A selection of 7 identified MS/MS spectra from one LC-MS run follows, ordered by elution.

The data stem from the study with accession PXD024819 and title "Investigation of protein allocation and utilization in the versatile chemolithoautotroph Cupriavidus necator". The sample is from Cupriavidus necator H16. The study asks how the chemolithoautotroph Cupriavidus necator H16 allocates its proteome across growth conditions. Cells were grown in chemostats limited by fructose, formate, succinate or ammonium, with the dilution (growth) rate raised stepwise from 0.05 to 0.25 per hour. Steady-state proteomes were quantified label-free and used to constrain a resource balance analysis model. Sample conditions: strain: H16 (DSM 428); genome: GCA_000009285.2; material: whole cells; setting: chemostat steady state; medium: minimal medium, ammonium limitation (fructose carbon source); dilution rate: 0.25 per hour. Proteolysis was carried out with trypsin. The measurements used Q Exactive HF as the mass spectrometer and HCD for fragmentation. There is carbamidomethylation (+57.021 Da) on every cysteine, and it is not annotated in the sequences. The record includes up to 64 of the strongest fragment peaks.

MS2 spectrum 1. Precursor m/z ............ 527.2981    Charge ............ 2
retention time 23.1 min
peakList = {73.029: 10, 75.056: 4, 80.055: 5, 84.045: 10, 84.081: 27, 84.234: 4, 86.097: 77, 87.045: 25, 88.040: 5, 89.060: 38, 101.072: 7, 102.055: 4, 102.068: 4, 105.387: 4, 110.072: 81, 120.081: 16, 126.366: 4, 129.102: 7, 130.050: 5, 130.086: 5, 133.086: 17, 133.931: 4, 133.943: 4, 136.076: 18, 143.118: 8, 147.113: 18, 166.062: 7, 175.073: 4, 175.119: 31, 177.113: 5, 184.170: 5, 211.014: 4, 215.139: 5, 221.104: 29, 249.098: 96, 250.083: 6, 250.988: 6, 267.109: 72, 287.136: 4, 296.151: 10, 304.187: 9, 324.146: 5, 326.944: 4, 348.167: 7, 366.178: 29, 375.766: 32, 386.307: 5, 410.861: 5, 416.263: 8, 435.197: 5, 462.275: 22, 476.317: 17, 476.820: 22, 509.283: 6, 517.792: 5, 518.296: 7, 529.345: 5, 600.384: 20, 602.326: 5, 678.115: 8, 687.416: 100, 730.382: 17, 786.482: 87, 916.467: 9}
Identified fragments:
E-18 immonium: 84.05
L/I immonium: 86.10
Q immonium: 101.07
a1: 102.06
H immonium: 110.07
y1: 175.12
b2-18: 249.10
b2: 267.11
b3-18: 348.17
b3: 366.18
y3: 416.26
b4-18: 435.20
y8^2+: 462.28
p-18^2+: 517.79
p-18^2+ isotope: 518.30
y4: 529.35
y5: 600.38
y6: 687.42
y7: 786.48
Peptide: EHVSAILQR with an M+1 precursor
Estimated confidence: 0.99

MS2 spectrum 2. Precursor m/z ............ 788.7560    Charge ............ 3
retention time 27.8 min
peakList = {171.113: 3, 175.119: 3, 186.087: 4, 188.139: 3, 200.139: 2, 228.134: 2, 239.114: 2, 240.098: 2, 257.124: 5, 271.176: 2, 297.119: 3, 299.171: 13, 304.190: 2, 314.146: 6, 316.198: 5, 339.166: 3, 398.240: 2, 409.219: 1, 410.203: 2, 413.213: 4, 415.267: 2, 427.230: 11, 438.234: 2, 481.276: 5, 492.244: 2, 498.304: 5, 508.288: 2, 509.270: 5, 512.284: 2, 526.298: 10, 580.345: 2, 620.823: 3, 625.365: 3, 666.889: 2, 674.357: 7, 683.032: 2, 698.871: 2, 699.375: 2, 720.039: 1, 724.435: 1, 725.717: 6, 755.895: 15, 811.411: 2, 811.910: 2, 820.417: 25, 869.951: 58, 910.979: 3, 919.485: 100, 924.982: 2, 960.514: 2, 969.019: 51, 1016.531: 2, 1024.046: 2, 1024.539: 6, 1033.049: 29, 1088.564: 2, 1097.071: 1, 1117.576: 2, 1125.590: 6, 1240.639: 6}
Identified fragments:
b2: 171.11
y1: 175.12
internal GQ: 186.09
internal QV-28: 200.14
internal QV: 228.13
internal QQ: 257.12
a3: 271.18
b3: 299.17
internal GQQ: 314.15
b4-18: 409.22
b4-17: 410.20
internal GQQV: 413.21
b4: 427.23
a5: 498.30
b5-18: 508.29
b5-17: 509.27
b5: 526.30
y14^2+: 620.82
b6: 625.37
y7: 674.36
y15^2+: 698.87
y15^2+ isotope: 699.38
b7: 724.44
y16^2+: 755.90
y17-18^2+: 811.41
y17-17^2+: 811.91
y17^2+: 820.42
y18^2+: 869.95
y19-17^2+: 910.98
y19^2+: 919.49
y20-17^2+: 960.51
y20^2+: 969.02
b21^2+: 1024.05
y21-17^2+: 1024.54
y21^2+: 1033.05
y22-17^2+: 1088.56
y22^2+: 1097.07
y23^2+: 1125.59
y14: 1240.64
Peptide: LGQQVVVENRPGAGGNIGTQAAAR with an M+1 precursor
Estimated confidence: 0.99

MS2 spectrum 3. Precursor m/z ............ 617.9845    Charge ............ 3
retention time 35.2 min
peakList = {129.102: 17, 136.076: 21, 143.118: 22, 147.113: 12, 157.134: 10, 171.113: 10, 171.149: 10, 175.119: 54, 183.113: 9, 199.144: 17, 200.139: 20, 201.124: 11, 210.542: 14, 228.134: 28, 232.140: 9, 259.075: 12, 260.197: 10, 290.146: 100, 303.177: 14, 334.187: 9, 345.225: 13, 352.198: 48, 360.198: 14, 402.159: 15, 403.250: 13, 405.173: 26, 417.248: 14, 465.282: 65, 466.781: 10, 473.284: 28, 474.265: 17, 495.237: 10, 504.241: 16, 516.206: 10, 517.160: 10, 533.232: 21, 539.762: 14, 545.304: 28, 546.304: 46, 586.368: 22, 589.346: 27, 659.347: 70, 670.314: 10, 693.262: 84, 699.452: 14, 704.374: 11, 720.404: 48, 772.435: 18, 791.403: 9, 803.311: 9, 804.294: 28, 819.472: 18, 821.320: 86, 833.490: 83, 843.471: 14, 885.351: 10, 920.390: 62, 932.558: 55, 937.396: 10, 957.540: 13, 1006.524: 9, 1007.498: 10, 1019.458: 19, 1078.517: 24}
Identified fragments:
internal GI-28: 143.12
internal GI: 171.11
internal VV-28: 171.15
y1: 175.12
internal VV: 199.14
internal VQ-28: 200.14
internal VQ: 228.13
y2: 290.15
b3-18: 334.19
b3: 352.20
y6-18^2+: 402.16
y3: 405.17
b8^2+: 417.25
b4: 465.28
b9^2+: 466.78
y4-17: 516.21
y4: 533.23
y5: 693.26
b7: 720.40
y6-18: 803.31
y6-17: 804.29
y6: 821.32
b8: 833.49
y7: 920.39
b9: 932.56
y8: 1019.46
Peptide: ITHIPTGIVVQCQN[Deamidated]DR
Estimated confidence: 0.99

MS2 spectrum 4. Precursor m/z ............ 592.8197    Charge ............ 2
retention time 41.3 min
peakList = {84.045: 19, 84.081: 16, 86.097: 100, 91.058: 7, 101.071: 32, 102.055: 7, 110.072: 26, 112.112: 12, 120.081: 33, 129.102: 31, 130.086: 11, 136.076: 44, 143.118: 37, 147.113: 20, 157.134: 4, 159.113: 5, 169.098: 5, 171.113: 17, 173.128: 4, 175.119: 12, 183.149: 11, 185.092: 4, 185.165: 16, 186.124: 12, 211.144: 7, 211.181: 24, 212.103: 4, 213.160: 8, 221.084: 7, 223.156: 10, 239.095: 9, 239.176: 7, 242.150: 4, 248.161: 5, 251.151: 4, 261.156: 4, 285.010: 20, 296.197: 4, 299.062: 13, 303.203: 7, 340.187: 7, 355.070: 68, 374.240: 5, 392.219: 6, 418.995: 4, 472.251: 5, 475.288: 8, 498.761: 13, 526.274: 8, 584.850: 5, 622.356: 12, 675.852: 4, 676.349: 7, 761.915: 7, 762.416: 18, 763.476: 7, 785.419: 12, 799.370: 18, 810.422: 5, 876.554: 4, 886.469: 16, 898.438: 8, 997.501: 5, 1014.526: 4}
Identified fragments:
Q-17 immonium: 84.05
K-17 immonium: 84.08
L/I immonium: 86.10
Q immonium: 101.07
F immonium: 120.08
y1-18: 129.10
y1-17: 130.09
Y immonium: 136.08
a2: 143.12
y1: 147.11
b2: 171.11
y3: 303.20
y4: 374.24
y5: 475.29
y9-18^2+: 498.76
y6: 622.36
y7: 785.42
y8: 886.47
y9-17: 997.50
y9: 1014.53
Peptide: GLQTYFTAGVK
Estimated confidence: 0.99

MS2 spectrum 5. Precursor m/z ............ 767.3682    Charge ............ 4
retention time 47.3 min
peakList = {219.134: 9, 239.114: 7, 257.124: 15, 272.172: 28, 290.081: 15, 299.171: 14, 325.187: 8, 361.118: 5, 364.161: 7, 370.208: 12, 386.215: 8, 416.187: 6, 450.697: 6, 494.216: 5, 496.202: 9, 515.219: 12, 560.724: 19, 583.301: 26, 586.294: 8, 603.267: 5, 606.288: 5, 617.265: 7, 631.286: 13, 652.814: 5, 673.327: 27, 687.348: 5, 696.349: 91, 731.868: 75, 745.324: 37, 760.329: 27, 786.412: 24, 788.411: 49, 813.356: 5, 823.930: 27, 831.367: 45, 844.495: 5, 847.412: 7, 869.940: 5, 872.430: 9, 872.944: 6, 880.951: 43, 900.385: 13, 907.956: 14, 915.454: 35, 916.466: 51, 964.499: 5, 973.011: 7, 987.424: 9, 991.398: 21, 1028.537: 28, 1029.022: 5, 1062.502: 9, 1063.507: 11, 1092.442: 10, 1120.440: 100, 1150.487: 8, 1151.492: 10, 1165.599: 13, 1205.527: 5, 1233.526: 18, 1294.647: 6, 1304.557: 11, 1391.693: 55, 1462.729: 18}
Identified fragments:
internal ANA: 257.12
y2: 272.17
internal CE: 290.08
internal IAN: 299.17
internal EAC: 361.12
internal PEH: 364.16
internal IANA: 370.21
y3: 386.22
b7^2+: 416.19
b8^2+: 496.20
b9^2+: 560.72
y10^2+: 583.30
y5: 586.29
internal PEHLE: 606.29
b10^2+: 617.27
b5: 631.29
y6: 673.33
y12-18^2+: 687.35
y12^2+: 696.35
y13^2+: 731.87
b13^2+: 745.32
b6: 760.33
y7: 786.41
y14^2+: 788.41
b7-18: 813.36
y15^2+: 823.93
b7: 831.37
y16-17^2+: 872.43
y16^2+: 880.95
y17-17^2+: 907.96
y8: 915.45
y17^2+: 916.47
y18-17^2+: 964.50
y18^2+: 973.01
b8: 991.40
y9: 1028.54
y19-17^2+: 1029.02
a9: 1092.44
b9: 1120.44
y10: 1165.60
a10: 1205.53
b10: 1233.53
y11: 1294.65
b11: 1304.56
y12: 1391.69
y13: 1462.73
Peptide: VRDMEEACEIANAIAPEHLEISAENPR with an M+2 precursor
Estimated confidence: 0.99

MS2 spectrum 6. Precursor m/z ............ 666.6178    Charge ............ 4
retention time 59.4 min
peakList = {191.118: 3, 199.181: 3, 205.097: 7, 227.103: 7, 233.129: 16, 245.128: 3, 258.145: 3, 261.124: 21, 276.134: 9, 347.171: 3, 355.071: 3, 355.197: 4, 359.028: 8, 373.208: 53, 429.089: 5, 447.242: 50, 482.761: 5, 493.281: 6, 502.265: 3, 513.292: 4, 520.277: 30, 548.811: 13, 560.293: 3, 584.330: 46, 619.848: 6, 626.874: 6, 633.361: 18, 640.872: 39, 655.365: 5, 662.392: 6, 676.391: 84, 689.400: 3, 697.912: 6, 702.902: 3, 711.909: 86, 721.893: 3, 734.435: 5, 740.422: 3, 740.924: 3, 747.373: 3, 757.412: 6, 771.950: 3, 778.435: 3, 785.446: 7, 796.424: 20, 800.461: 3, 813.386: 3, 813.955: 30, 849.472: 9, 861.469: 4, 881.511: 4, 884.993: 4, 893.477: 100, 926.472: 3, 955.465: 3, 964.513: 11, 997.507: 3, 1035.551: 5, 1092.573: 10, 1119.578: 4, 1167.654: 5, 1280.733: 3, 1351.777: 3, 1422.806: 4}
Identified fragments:
internal GF: 205.10
internal PE: 227.10
internal PY-28: 233.13
internal FP: 245.13
y2-18: 258.15
internal PY: 261.12
internal AFG: 276.13
internal AAFG: 347.17
y3-18: 355.20
y3: 373.21
y7^2+: 447.24
y8^2+: 482.76
y4-18: 502.27
b9^2+: 513.29
y4: 520.28
b10^2+: 548.81
b11^2+: 584.33
y5: 633.36
b12^2+: 640.87
b13^2+: 676.39
b14-18^2+: 702.90
b14^2+: 711.91
internal PYIFPE: 747.37
b15^2+: 785.45
y6: 796.42
b16^2+: 813.96
b17^2+: 849.47
b18^2+: 884.99
y7: 893.48
y8: 964.51
y9: 1035.55
y10: 1092.57
b11: 1167.65
b12: 1280.73
b13: 1351.78
b14: 1422.81
Peptide: KLILSGFHEAALAAFGAAPYIFPEK with an M+2 precursor
Estimated confidence: 0.99

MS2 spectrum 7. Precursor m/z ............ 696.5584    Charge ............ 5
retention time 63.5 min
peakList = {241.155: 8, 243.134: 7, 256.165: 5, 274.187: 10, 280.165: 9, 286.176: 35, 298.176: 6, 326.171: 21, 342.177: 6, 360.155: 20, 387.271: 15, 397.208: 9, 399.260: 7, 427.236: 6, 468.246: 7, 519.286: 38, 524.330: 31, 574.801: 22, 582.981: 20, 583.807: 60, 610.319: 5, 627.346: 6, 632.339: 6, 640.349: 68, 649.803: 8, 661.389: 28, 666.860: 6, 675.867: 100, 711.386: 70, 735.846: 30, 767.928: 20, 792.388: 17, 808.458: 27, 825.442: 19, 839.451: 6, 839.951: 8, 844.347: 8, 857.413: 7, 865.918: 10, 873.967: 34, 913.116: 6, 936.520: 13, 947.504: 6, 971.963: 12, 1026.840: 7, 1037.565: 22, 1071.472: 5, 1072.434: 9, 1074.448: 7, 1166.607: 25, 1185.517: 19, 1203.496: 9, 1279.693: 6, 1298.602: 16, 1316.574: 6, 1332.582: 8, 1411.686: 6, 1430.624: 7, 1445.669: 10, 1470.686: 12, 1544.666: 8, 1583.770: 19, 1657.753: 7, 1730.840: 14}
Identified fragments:
internal LE: 243.13
internal LAA: 256.17
y2: 274.19
b3: 286.18
internal PDL: 326.17
internal LNN: 342.18
internal FPD: 360.16
y3: 387.27
internal PDLA: 397.21
b4: 399.26
y10^3+: 427.24
internal PDLAA: 468.25
y8^2+: 519.29
y4: 524.33
y9-18^2+: 574.80
y15^3+: 582.98
y9^2+: 583.81
b6-17: 610.32
b6: 627.35
y10^2+: 640.35
y5: 661.39
y11-18^2+: 666.86
y11^2+: 675.87
y12^2+: 711.39
b13^2+: 735.85
y13^2+: 767.93
b14^2+: 792.39
y6: 808.46
y14^2+: 825.44
b15-17^2+: 857.41
b15^2+: 865.92
y15^2+: 873.97
y23^3+: 913.12
y7: 936.52
y16^2+: 947.50
b17^2+: 971.96
y26^3+: 1026.84
y8: 1037.57
y9: 1166.61
y10: 1279.69
b13: 1470.69
b14: 1583.77
b15: 1730.84
Peptide: TAILNNLEYDHADIFPDLAAIETQFHHLVR with an M+2 precursor
Estimated confidence: 0.99